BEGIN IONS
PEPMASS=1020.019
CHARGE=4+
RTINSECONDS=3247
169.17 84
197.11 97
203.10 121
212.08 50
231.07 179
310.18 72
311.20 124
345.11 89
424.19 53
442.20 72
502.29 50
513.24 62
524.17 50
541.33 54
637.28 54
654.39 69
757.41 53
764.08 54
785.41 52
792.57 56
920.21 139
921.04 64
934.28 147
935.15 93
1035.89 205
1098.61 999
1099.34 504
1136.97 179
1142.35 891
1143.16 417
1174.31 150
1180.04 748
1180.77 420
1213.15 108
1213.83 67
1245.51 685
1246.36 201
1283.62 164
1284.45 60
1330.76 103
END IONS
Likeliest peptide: TENPVLMGMSSQNGQLRGPLKPSAGPGGGGTQTQQINQLK, probable
Share of listed intensity explained: 52% | Bonds covered: 10 of 39 | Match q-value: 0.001 | Residues whose order the peaks leave open: T1-E2, G8-K21, P22-A24, P26-I36, N37-K40
Ion assignments: a2 at 203.10, b2 at 231.07, b3 at 345.11, b4-H2O at 424.19, b4 at 442.20, y4 at 502.29, a5 at 513.24, b5-NH3 at 524.17, b5 at 541.33, b6-NH3 at 637.28, b6 at 654.39, a7 at 757.41, y15 2+ at 764.08, b7 at 785.41, y16 2+ at 792.57, y19 2+ at 920.21, y31 3+ or b32 3+ at 1035.89, y33 3+ at 1098.61, y34 3+ at 1142.35, y35 3+ at 1180.04

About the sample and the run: organism=Xenopus laevis. The sample: material: egg extract; extract: biotinylated H3.3 N-terminal tail peptide pull-down, streptavidin beads. Proteins were subjected to digestion with trypsin. Instrument = Orbitrap Fusion; fragmentation = HCD. Fragment m/z values are accurate only to about 0.5.